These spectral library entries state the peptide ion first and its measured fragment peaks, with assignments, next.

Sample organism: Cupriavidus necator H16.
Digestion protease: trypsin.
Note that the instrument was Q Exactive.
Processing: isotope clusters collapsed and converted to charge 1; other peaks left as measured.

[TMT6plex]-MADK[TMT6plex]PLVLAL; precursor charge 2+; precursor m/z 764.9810
1213.744 | 100 <b7>
1114.676 | 97 <b6>
1326.828 | 57 <b8>
230.172 | 56 <cleaved tag>
1086.680 | 49 <a6>
1528.962 | 44 <parent>
547.278 | 39 <b3>
1185.749 | 36 <a7>
904.538 | 25 <b4>
1397.865 | 19 <b9>
749.418 | 15
1373.842 | 15
1001.592 | 14 <b5>
1058.623 | 14
1298.833 | 12 <a8>
361.213 | 12 <b1>
120.082 | 10
1415.875 | 10
1171.708 | 9
959.556 | 9
376.278 | 9
982.685 | 7 <y7>
173.151 | 7
333.218 | 7 <a1>
136.077 | 7
175.120 | 7
606.880 | 6
110.072 | 6
432.251 | 5 <b2>
667.473 | 5 <int. K[TMT6plex]PLV>
1030.629 | 5
211.145 | 5 <int. PL>
186.154 | 5
568.404 | 5 <int. K[TMT6plex]PL>
203.141 | 4 <y2>
263.141 | 4
1169.754 | 4 <y9 iso1>
1369.871 | 4 <a9>
185.130 | 4 <y2-H2O>
1242.746 | 4
1282.840 | 4
310.215 | 4 <int. PLV>
157.135 | 4
183.151 | 3 <int. PL-CO>
1168.752 | 3 <y9>
780.557 | 3
564.303 | 3
101.072 | 3
159.093 | 3
447.315 | 3
455.320 | 2 <int. K[TMT6plex]P>
639.477 | 2
156.124 | 2
1143.710 | 2
185.166 | 2 <int. LV-CO>
143.119 | 2
102.056 | 2
132.103 | 2 <y1>
721.423 | 2
932.561 | 2
155.127 | 2
213.161 | 2 <int. LV>
330.273 | 2
169.135 | 2
Estimated confidence: high, 99%

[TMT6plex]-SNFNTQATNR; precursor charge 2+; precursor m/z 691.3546
1381.710 | 100 <parent>
230.172 | 34 <cleaved tag>
175.120 | 28 <y1>
1226.583 | 25
1223.579 | 14
1362.697 | 10
158.094 | 7 <y1-NH3>
1337.683 | 7
317.204 | 6 <b1>
1206.549 | 6
1152.537 | 6
1364.683 | 6
112.088 | 6 <immonium R-NH3>
173.151 | 6
110.072 | 5
376.278 | 5
431.246 | 5 <b2>
921.470 | 4 <b6>
136.076 | 4
1209.565 | 4
775.397 | 4 <b5-H2O>
193.099 | 3
384.756 | 3
489.809 | 3
272.137 | 3 <y2-NH3>
550.319 | 3 <a3>
101.072 | 3 <immonium Q>
186.154 | 3
951.460 | 3 <y8>
120.082 | 3 <immonium F>
273.213 | 3
489.308 | 3
396.715 | 3
474.242 | 3
116.072 | 3
397.208 | 3
578.315 | 3 <b3>
292.167 | 3
247.198 | 3
102.056 | 2
289.209 | 2 <a1>
176.161 | 2
115.088 | 2
320.162 | 2
793.406 | 2 <b5>
216.100 | 2
531.291 | 2
329.239 | 2
661.812 | 2
452.798 | 2
143.119 | 2
173.093 | 2
255.111 | 2
804.400 | 2 <y7>
1065.505 | 2 <y9>
373.184 | 2 <y3-NH3>
992.496 | 2 <b7>
259.105 | 2
117.067 | 2
447.314 | 2
155.127 | 2
461.246 | 2 <y4>
589.306 | 2 <y5>
240.099 | 2
Estimated confidence: high, 99%

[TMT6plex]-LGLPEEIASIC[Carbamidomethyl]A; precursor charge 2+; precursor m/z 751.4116
868.503 | 100 <b6>
1501.842 | 84
786.423 | 60
513.363 | 55 <b3>
250.087 | 54 <y2>
230.172 | 49 <cleaved tag>
970.546 | 48
899.508 | 42
1121.645 | 40 <b9-H2O>
376.278 | 35
600.338 | 33
673.339 | 32
120.082 | 27
136.077 | 22
1139.654 | 20 <b9>
102.056 | 19 <immonium E>
739.460 | 18 <b5>
133.044 | 17 <immonium C(cam)>
981.583 | 16 <b7>
110.072 | 16
175.120 | 16
232.077 | 15 <y2-H2O>
1052.622 | 14 <b8>
747.367 | 13
400.279 | 13 <b2>
860.455 | 12
404.217 | 12
169.135 | 12
159.093 | 12
233.061 | 11
254.152 | 11
356.147 | 11 <int. PEE>
447.315 | 11
197.130 | 11
201.125 | 11
157.135 | 10
185.130 | 10
243.136 | 10
711.371 | 9
101.072 | 8
227.104 | 8
268.168 | 8 <int. GLP>
204.136 | 8
485.367 | 8 <a3>
433.301 | 8
314.170 | 8
143.119 | 8
214.120 | 7
141.103 | 7
473.331 | 7
171.114 | 7
173.151 | 7
159.078 | 7
173.130 | 6
228.136 | 6
337.174 | 6
270.146 | 6
397.211 | 6 <int. GLPE>
544.295 | 6
400.174 | 6
343.257 | 6 <b1>
1083.631 | 6
187.109 | 6
274.124 | 6
Estimated confidence: high, 99%

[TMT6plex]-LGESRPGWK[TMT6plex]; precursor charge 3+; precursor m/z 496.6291
1487.879 | 100 <parent>
230.171 | 79 <cleaved tag>
1333.758 | 74
615.405 | 66
376.277 | 31 <y1>
716.432 | 28 <y4>
959.566 | 19 <y6>
447.314 | 18
758.463 | 16
572.399 | 16
289.163 | 15
518.352 | 15
1179.637 | 15
386.262 | 15
529.320 | 14 <b3>
187.072 | 13
1315.734 | 13
1130.619 | 11
143.119 | 11
159.077 | 10
175.120 | 10
740.454 | 10
772.454 | 10 <b5>
471.351 | 9
619.377 | 8 <y3>
1258.713 | 8
704.419 | 8
1145.628 | 8 <y8>
187.145 | 8
136.076 | 7
159.092 | 7 <immonium W>
343.256 | 7 <b1>
120.082 | 6
288.120 | 6
141.103 | 6
330.272 | 6
112.088 | 6 <immonium R-NH3>
141.067 | 6
755.427 | 5 <b5-NH3>
169.098 | 5
102.056 | 5 <immonium E>
501.324 | 5 <a3>
562.357 | 5 <y2>
315.261 | 5 <a1>
400.277 | 5 <b2>
313.245 | 5
173.150 | 5
110.072 | 5
270.109 | 5
115.087 | 5
186.154 | 5
443.356 | 4
730.476 | 4
227.115 | 4
633.377 | 4
476.309 | 4
1161.616 | 4
499.346 | 4
744.459 | 4 <a5>
727.431 | 4
616.353 | 3 <b4>
272.136 | 3
155.082 | 3
1177.646 | 3
Estimated confidence: high, 99%